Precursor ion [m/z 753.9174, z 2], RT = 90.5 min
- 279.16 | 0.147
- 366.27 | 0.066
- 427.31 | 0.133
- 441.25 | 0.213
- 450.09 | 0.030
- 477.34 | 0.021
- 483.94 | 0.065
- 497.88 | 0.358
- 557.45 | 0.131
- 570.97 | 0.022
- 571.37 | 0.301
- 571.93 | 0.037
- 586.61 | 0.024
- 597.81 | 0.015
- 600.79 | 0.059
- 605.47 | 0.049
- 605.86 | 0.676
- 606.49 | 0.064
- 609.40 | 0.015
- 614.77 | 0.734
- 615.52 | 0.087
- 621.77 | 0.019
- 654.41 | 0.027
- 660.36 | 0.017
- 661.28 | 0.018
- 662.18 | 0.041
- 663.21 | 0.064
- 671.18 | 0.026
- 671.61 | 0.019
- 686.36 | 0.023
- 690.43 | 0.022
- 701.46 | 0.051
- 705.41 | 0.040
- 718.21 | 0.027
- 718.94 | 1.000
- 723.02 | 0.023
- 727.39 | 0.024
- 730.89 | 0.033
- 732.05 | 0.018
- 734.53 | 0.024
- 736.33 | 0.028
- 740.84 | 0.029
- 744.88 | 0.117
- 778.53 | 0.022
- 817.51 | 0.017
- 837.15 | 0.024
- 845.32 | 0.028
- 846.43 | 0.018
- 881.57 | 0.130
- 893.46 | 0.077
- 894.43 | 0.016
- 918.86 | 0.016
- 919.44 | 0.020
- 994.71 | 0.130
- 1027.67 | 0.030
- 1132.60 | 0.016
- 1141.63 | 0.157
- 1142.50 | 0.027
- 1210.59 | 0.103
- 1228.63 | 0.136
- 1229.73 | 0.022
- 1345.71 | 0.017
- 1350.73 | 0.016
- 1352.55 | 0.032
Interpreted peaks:
  279.16 y2
  366.27 y3
  441.25 b6 2+
  477.34 b2
  497.88 b7 2+
  571.37 b8 2+
  605.86 b9-H2O 2+
  614.77 b9 2+ or b3
  744.88 p-H2O 2+
  881.57 b6
  893.46 y8
  894.43 y8 isotope
  994.71 b7
  1141.63 b8
  1142.50 b8 isotope
  1210.59 b9-H2O
  1228.63 b9
  1229.73 b9 isotope
Likeliest peptide: (tmtpro)-TAHGPILFSPY 99%
Modifications: a TMTpro tag on the N-terminus
Chemical formula: C66[13C]7H108N14[15N]2O18
Theoretical neutral mass: 1505.8203 Da
Intensity explained: 57%
Backbone bonds with an ion: 6 of 10
Measured neutral mass: 1505.820 Da
Stretches of unproven order: T1-A2, G4-I6, P10-Y11

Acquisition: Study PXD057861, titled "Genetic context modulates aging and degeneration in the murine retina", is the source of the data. The sample is from Mus musculus. Proteomics part of a multi-omics study of retinal aging across nine genetically diverse mouse strains (C57BL/6J, 129S1/SvImJ, NZO/HlLtJ, WSB/EiJ, CAST/EiJ, PWK/PhJ, NOD/ShiLtJ, A/J, BALB/cJ) at 4, 12 and 18+ months in both sexes. Retinal samples were randomized into TMTpro 16-plex multiplexes with a pooled carrier channel, so each run mixes strains and ages. Half retinas extracted in methanol:acetonitrile:water, protein pellets resolubilized, reduced, alkylated, trypsin digested, C18 cleaned, TMTpro 16-plex labelled with pooled carrier; nanoLC 180 min on Orbitrap Eclipse with FAIMS, SPS MS3 real-time search, positive mode. Sample details: material: retina; mixed conditions: nine mouse strains at 4, 12 and 18 months, both sexes, plus pooled carrier channel. Proteolysis: trypsin. Fragmentation was carried out by CID, with Orbitrap Eclipse as the instrument. Fragment m/z values are accurate only to about 0.5.